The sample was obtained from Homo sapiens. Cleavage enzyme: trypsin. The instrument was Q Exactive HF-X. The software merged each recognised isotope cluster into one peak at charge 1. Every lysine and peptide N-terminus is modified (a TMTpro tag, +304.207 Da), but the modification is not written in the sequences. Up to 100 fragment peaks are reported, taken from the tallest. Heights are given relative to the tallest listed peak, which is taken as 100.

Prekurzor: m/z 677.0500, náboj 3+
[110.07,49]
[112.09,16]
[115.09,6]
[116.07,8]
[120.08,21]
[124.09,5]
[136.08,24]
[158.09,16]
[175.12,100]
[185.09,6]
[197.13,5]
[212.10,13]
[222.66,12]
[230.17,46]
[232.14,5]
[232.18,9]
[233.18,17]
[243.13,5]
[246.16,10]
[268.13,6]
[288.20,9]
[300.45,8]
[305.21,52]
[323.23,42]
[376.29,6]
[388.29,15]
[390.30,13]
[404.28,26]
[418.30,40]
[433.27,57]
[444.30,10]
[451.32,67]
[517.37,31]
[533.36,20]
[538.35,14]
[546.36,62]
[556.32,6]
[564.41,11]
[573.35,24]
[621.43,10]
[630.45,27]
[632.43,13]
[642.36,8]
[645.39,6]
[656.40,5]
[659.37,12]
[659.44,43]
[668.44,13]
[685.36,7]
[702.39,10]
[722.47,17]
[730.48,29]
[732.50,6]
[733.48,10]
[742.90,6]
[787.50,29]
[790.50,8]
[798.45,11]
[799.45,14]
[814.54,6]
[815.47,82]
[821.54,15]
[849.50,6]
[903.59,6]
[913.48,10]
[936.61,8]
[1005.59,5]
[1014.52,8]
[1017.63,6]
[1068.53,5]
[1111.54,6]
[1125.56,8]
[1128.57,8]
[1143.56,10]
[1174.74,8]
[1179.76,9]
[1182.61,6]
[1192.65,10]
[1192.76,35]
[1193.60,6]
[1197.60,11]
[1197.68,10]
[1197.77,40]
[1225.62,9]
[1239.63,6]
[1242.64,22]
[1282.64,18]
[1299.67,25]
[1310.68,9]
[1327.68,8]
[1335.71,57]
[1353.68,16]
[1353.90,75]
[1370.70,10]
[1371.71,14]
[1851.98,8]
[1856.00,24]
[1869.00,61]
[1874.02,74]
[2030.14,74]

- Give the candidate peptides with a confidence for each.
  QLLAGPNTDLEELRR
Assignment confidence: almost certain

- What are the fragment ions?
  y1 at 175.12, y3 at 444.30, y3^2 at 222.66, y4 at 573.35, y5 at 702.39, y6 at 815.47, y10 at 1242.64, y11 at 1299.67, y12 at 1370.70, b1 at 433.27, b2 at 546.36, b3 at 659.44, b4 at 730.48, b5 at 787.50, y1-NH3 at 158.09, y4-NH3 at 556.32, y5-NH3 at 685.36, y6-NH3 at 798.45, y7-NH3 at 913.48, y8-NH3 at 1014.52, y9-NH3 at 1128.57, y10-NH3 at 1225.62, y11-NH3 at 1282.64, y12-NH3 at 1353.68, R-NH3 immonium at 112.09, cleaved tag at 305.21, y12 isotope at 1371.71